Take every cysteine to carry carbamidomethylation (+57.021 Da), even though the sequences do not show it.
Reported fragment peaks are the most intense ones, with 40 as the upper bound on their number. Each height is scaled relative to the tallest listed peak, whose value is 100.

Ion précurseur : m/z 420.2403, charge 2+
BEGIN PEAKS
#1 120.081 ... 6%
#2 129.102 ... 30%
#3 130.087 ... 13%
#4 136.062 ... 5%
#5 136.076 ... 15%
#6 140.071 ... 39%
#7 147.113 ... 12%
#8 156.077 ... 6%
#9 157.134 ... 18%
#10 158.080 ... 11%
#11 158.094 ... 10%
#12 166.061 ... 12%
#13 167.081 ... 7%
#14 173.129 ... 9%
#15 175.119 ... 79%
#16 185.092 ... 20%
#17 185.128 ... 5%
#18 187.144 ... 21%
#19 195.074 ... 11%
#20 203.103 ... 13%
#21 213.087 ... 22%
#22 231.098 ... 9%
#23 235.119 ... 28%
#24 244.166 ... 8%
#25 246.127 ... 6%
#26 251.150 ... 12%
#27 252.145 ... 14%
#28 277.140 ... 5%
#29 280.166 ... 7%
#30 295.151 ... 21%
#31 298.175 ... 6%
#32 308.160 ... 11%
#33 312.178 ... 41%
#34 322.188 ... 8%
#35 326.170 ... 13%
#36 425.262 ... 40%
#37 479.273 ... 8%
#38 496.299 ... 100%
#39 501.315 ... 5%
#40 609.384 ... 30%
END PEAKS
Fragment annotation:
496.299 → y4
175.119 → y1
312.178 → y2
425.262 → y3
609.384 → y5
213.087 → b2-18
295.151 → y2-17
157.134 → internal-IA-28
203.103 → a2
326.170 → b3-18
251.150 → internal-IH
158.094 → y1-17
231.098 → b2
322.188 → internal-AIH
479.273 → y4-17
185.128 → internal-IA
Interpretation: ETIAIHR
Confidence in the match: 99%
Next best: none in contention
Modified residues: none
Molecular formula: C36H62N12O11
Error: -0.1 ppm
Bonds covered: 5 of 6
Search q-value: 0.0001
Protein match: Large ribosomal subunit protein uL22 (rplV, B4F1I9)
Measured neutral mass: 838.466 Da
Stretches of unproven order: E1-T2

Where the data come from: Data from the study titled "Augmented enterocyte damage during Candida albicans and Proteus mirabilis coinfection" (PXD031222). The study covers Candida albicans and Proteus mirabilis HI4320. The study asks why coinfection of enterocytes with Candida albicans and Proteus mirabilis causes more host cell damage than either microbe alone. For proteomics, P. mirabilis was grown in plain cell culture medium (KBM) or in Candida-conditioned KBM (CCM) for 5 h. Bacterial pellets (proteome) and supernatants (secretome) were analysed to compare hemolysin HpmA abundance. Enzymatic digestion was performed using trypsin. MS instrument: Q Exactive HF.